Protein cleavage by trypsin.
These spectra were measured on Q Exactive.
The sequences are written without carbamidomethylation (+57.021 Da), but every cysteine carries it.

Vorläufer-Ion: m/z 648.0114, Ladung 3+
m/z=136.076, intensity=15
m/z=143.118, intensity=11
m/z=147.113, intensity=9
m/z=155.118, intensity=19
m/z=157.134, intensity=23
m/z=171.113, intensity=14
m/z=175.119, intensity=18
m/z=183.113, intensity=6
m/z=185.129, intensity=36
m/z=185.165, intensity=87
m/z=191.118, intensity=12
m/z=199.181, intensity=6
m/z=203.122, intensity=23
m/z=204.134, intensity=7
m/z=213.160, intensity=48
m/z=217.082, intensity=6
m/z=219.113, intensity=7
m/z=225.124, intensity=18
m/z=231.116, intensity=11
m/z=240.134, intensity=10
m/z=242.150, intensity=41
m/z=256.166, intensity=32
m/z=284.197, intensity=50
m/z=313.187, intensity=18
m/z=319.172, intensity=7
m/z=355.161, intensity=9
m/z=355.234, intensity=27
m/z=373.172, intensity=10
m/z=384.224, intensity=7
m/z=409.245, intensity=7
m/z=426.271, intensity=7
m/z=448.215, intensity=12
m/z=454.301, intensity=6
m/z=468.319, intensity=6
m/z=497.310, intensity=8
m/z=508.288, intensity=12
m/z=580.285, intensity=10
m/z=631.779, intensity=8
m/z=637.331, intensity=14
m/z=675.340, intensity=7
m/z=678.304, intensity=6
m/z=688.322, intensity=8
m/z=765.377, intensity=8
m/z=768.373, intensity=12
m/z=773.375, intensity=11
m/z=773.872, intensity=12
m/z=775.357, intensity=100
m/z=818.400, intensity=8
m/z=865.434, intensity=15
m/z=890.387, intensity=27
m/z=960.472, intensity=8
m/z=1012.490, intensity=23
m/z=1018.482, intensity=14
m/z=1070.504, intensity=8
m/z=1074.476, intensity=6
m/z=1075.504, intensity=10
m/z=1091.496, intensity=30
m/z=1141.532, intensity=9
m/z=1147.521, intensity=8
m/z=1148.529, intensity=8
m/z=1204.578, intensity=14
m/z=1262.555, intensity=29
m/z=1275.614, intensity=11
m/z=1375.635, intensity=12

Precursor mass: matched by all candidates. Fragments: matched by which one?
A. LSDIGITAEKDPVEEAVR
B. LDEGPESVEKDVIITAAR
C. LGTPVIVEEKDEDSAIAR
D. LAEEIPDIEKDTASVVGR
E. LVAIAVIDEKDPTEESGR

Answer: E
The number of matched b and y ions is 1 for A, 1 for B, 2 for C, 3 for D and 17 for E.

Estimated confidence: very strong
Interpreted peaks: 775.357 (y7); 185.165 (a2); 284.197 (b3); 213.160 (b2); 185.129 (internal AI); 256.166 (internal AIA); 1262.555 (y11); 355.234 (internal VAIA); 890.387 (y8); 157.134 (internal AI-CO); 175.119 (y1); 865.434 (y16++); 171.113 (internal VA); 1018.482 (y9); 773.872 (y14++ iso1); 448.215 (y4); 1375.635 (y12); 773.375 (y14++); 143.118 (internal VA-CO); 373.172 (internal DEK); 355.161 (internal DEK-H2O); 631.779 (y11++); 688.322 (y12++); 1148.529 (y10 iso1); 1147.521 (y10); 319.172 (y3); 468.319 (b5); 678.304 (y6); 217.082 (internal ES)